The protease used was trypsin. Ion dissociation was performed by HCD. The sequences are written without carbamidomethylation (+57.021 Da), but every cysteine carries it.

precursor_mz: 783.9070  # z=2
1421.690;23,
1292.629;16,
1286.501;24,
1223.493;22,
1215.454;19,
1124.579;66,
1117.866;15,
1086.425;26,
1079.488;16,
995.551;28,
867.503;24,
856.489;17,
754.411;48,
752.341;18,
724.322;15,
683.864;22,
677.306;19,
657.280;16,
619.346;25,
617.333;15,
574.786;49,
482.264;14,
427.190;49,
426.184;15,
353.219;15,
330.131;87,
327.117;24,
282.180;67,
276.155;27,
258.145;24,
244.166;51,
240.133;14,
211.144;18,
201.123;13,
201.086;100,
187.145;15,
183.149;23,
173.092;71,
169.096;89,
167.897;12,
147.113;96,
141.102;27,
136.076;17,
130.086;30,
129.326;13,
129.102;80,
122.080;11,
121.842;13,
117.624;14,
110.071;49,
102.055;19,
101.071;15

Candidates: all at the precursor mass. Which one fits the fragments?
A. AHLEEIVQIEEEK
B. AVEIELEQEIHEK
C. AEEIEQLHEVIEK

Option C, AEEIEQLHEVIEK.

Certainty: 99%
Explained peaks:
b2+ 201.09
y1+ 147.11
b3+ 330.13
y1-H2O+ 129.10
a2+ 173.09
y9+ 1124.58
immonium H 110.07
y6+ 754.41
y1-NH3+ 130.09
y8+ 995.55
y2+ 276.16
y10++ 619.35
y7+ 867.50
y2-H2O+ 258.15
y11++ 683.86
immonium E 102.06
b9+ 1079.49
immonium Q 101.07